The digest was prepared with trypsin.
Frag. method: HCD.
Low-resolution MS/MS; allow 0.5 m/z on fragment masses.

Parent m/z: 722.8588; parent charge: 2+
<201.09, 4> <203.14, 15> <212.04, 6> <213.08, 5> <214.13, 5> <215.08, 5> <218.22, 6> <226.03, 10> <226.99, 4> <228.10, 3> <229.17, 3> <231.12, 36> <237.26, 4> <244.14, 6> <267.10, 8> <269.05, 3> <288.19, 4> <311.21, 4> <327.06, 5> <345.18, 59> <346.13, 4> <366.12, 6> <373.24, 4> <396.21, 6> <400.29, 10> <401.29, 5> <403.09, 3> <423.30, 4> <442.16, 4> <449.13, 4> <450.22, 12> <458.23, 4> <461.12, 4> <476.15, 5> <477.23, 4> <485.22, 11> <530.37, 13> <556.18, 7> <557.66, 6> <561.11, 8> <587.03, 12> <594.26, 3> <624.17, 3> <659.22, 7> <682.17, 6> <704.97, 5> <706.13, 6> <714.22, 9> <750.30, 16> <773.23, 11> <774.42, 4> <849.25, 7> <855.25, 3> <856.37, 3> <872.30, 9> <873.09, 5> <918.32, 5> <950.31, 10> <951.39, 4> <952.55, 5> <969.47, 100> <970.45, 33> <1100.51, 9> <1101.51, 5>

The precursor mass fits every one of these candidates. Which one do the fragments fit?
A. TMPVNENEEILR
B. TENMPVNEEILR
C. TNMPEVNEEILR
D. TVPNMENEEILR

B
b and y ions matched: 5 for A, 12 for B, 6 for C and 6 for D.

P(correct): 0.99
Peak identities:
a2 203.14
b2 231.12
y2 288.19
b3-H2O 327.06
b3 345.18
b4-H2O 458.23
b4 476.15
y8++ 485.22
y4 530.37
b5-NH3 556.18
y5 659.22
y6 773.23
y6 isotope 774.42
y7 872.30
y8 969.47
y8 isotope 970.45
y9 1100.51
y9 isotope 1101.51